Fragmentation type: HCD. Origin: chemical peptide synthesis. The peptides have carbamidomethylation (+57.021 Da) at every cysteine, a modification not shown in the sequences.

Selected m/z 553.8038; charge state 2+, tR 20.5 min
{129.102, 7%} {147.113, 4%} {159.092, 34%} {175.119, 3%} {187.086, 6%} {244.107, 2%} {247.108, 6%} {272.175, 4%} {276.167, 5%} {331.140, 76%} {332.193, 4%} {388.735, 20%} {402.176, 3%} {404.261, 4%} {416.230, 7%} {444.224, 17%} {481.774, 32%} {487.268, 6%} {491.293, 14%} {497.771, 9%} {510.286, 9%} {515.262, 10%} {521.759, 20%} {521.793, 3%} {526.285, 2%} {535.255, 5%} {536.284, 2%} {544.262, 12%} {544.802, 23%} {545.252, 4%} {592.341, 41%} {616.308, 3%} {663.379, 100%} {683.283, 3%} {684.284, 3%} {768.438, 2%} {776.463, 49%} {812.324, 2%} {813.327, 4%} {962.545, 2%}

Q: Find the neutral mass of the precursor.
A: 1105.593 Da, i.e. (m/z − 1.00728) × 2.

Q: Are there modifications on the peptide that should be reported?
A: The answer is no.

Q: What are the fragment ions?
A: 663.379 y6; 331.140 b3; 776.463 y7; 592.341 y5; 159.092 imm. W; 481.774 y8^2; 388.735 y7^2; 444.224 b4; 491.293 y4; 515.262 b5; 510.286 y9^2; 416.230 a4; 487.268 a5; 276.167 y2; 332.193 y6^2; 404.261 y3; 175.119 y1; 616.308 b6; 962.545 y8; 244.107 internal GW

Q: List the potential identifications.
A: SGWIATSKTR 0.90

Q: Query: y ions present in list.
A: y1, y2, y3, y4, y5, y6, y7, y8 and y9.

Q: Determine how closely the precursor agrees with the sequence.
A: By calculation the m/z is 553.8013, which means an error of +4.6 ppm.